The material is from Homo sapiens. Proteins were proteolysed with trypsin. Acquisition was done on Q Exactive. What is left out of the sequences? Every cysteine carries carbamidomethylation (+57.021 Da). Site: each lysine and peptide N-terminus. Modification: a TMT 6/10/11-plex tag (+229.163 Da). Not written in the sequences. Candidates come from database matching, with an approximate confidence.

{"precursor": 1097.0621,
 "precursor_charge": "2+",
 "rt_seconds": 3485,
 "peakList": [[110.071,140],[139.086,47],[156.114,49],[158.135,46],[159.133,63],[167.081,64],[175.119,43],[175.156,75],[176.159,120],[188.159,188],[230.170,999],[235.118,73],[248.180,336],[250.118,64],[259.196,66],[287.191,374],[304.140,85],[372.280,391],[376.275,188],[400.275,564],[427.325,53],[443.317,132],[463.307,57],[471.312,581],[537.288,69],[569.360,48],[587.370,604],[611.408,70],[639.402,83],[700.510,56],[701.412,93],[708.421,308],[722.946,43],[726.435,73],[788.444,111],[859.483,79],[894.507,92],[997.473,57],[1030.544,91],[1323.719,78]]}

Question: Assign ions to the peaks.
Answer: 376.275 y1, 587.370 y3, 701.412 y4, 788.444 y5, 859.483 y6, 1030.544 y8, 287.191 b1, 400.275 b2, 471.312 b3, 639.402 b5, 569.360 y3-H2O, 1323.719 y11-CH4SO, 708.421 b6-H3PO4, 259.196 a1, 372.280 a2, 443.317 a3, 611.408 a5, 230.170 tag ion

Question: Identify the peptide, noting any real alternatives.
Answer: GIAPAS[+79.9663]PM[+15.9949]LGNASNPNK [very strong]

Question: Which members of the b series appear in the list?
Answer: b1, b2, b3 and b5.

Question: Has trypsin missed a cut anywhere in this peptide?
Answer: No.

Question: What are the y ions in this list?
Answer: y1, y3, y4, y5, y6 and y8.